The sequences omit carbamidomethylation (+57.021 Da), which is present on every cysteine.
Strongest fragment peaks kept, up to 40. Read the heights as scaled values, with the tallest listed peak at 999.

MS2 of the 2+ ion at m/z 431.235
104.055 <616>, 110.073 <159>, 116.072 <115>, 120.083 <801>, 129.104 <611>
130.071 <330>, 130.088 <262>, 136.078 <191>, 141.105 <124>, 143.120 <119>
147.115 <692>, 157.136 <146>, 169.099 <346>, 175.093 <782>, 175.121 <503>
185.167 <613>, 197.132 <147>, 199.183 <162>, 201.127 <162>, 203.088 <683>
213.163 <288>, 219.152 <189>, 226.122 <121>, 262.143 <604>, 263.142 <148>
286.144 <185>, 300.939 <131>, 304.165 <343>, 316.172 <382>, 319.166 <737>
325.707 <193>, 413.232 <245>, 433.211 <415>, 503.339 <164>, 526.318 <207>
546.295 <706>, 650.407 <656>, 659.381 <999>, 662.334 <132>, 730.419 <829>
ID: MALLEER (prob. 0.99)
Calculated monoisotopic mass: 860.4426 Da
Intensity explained: 41%
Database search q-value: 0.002
From protein: Uncharacterized protein (BTBSAS_140020, A0A2X0Q903)
Residues: 40-46
Species: Brochothrix thermosphacta
Peak assignments:
104.06	imm(M)
175.09	a2+
175.12	y1+
203.09	b2+
304.17	y2+
316.17	b3+
433.21	y3+
546.30	y4+
659.38	y5+
730.42	y6+

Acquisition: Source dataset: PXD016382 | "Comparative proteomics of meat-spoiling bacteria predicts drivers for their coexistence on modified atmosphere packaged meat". Conditions of this sample: material: bacterial cells; medium: meat simulation medium; time: exponential growth phase. Protease: trypsin. The instrument was Q Exactive HF-X, and the fragmentation method was HCD.